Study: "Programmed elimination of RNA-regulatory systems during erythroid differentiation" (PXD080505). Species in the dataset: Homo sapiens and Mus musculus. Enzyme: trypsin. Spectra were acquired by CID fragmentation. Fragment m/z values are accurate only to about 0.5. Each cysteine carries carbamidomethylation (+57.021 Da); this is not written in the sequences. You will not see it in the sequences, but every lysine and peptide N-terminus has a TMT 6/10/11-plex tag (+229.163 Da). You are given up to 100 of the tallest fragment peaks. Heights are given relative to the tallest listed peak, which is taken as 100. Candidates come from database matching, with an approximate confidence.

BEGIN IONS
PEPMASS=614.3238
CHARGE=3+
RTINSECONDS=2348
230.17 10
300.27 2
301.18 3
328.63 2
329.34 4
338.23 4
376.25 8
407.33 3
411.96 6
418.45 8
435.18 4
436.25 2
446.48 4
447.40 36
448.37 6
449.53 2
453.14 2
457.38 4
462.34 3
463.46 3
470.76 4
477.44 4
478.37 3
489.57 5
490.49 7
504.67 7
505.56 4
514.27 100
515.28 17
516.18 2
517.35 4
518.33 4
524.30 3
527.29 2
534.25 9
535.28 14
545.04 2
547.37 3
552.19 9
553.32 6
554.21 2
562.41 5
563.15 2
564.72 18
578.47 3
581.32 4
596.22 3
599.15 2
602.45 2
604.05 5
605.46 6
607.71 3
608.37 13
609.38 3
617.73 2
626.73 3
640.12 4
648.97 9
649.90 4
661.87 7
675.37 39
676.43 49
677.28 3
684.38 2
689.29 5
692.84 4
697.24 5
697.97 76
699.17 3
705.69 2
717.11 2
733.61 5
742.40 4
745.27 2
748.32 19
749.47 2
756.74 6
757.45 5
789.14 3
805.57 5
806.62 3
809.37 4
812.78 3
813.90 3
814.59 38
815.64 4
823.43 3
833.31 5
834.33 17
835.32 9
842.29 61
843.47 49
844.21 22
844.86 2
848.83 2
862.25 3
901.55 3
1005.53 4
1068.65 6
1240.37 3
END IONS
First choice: unidentified
Measured neutral mass: 1839.950 Da